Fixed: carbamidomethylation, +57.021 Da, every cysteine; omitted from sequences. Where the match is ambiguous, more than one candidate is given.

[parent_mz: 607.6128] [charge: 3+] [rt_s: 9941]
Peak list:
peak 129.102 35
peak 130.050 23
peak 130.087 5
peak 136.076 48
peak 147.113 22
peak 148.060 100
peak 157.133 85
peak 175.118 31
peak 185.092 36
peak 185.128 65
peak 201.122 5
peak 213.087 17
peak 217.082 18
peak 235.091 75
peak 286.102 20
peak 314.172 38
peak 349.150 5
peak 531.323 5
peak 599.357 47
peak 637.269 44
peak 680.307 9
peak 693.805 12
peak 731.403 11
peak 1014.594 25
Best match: ALEMMDKHAMDLLSSE
Confidence in the match: probable
Mods: none
Molecular formula: C75H125N19O27S3
Bond coverage: 6 of 15
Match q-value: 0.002
Protein's organism: Pseudomonas putida
Neutral mass: 1819.817 Da
Order not fixed by the main ion series: A1-L2, M4-D11, L13-S14
Peak labels: 148.060 y1 | 235.091 y2 | 185.128 b2 | 314.172 b3 | 637.269 b11²⁺ | 693.805 b12²⁺ | 130.050 y1-H2O | 217.082 y2-H2O | 680.307 y12-NH3²⁺ | 157.133 a2 | 201.122 internal LS

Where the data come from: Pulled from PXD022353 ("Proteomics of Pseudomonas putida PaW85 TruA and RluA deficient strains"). The origin of the sample is Pseudomonas putida KT2440. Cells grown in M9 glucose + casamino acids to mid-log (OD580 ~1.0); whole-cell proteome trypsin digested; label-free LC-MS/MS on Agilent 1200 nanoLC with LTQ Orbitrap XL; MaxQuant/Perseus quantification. The sample: strain: PaW85 (KT2440 isogenic); material: whole cells; genotype: wild type; medium: M9 glucose + casamino acids; time: mid-log phase. Proteolysis: trypsin. The instrument in this experiment was LTQ Orbitrap XL.